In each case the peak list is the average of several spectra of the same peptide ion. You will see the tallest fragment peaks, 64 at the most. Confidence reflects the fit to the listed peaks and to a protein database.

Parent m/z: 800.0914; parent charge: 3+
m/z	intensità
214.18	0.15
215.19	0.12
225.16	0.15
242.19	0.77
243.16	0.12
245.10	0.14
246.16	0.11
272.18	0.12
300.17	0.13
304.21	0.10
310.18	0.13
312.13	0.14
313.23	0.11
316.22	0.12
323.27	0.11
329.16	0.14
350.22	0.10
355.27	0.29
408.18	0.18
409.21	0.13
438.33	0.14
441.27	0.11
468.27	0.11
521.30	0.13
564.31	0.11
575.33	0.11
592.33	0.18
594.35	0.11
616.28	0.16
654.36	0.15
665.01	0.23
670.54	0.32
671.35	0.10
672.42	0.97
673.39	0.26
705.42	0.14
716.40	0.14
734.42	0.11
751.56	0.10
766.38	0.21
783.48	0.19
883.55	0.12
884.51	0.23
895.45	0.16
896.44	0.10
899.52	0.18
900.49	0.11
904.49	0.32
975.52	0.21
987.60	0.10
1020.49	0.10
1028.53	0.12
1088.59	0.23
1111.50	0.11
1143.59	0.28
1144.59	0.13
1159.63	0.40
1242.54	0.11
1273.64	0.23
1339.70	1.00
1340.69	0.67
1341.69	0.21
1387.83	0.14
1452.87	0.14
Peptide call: LQILADEYLPVDEGGIPHDGL(+6.02)K, 99%
PTMs: a heavy SILAC label on L21
Elemental formula: C102[13C]6H170N26O35
Share of listed intensity explained: 52%
Species: Escherichia coli
Order not fixed by the main ion series: L1-Q2, A5-D6, G14-I16, G20-K22
Fragment assignments:
a2: 214.18
b2-NH3: 225.16
b2: 242.19
y3: 323.27
b3: 355.27
y4: 438.33
b4: 468.27
y5: 575.33
b6: 654.36
y13²⁺: 670.54
y6: 672.42
y6 13C: 673.39
b7-NH3: 766.38
b7: 783.48
y9: 899.52
y9 13C: 900.49
y10: 1028.53
y11: 1143.59
y11 13C: 1144.59
y12: 1242.54
y13: 1339.70
y13 13C: 1340.69
y14: 1452.87

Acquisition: In terms of species, the sample is from Escherichia coli. These are HCD spectra. Low-resolution MS/MS; allow 0.5 m/z on fragment masses.